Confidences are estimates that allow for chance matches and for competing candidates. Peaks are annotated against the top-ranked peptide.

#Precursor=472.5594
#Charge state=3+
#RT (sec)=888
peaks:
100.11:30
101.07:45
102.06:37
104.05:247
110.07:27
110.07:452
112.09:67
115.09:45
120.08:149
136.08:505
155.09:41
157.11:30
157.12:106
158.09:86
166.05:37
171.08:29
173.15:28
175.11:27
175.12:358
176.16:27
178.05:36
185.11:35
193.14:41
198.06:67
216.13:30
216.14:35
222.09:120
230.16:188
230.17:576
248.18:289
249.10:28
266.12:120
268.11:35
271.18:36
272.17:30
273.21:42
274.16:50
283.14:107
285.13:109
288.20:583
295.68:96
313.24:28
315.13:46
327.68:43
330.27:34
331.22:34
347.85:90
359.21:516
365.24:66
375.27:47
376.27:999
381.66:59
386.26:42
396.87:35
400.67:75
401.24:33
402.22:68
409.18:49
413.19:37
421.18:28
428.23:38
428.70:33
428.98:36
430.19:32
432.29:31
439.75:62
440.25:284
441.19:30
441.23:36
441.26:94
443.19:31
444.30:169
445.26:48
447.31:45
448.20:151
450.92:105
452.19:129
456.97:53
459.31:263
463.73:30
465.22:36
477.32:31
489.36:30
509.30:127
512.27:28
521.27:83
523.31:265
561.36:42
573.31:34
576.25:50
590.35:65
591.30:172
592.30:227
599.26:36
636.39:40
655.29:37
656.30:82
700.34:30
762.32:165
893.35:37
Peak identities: {"Imm-Q": 101.07, "Imm-M": 104.05, "Imm-H": 110.07, "Imm-F": 120.08, "Imm-Y": 136.08, "cleaved tag": 230.17, "a2": 283.14, "y3-64^2": 295.68, "internal QAD": 315.13, "y3^2": 327.68, "y1": 376.27, "b6^2": 381.66, "internal FHQ": 413.19, "b3-18": 430.19, "b3": 448.20, "internal HQAD": 452.19, "y2-64": 459.31, "y2": 523.31, "b4": 576.25, "y3-64": 590.35, "b6": 762.32, "b7": 893.35}
Call: YFHQADMM(+15.99)K(+229.16)
How sure: 95%
Not ruled out: none found
Modifications: oxidation on M8 and a TMT 6/10/11-plex tag on K9; Intensity explained: 42%; Backbone bonds with an ion: 5 of 8; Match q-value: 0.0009; From protein: Small ribosomal subunit protein uS4 (rpsD, A0A6P1ZCP6); Position in protein: 77-85; Precursor neutral mass: 1414.656 Da; Order taken from the database: Y1-H3, A5-D6

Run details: The sample originates from Oceanidesulfovibrio marinus. Sample conditions: run type: fraction series; strain: CS1; material: cells. Digestion of the proteins employed trypsin. Acquisition: HCD on Q Exactive Plus.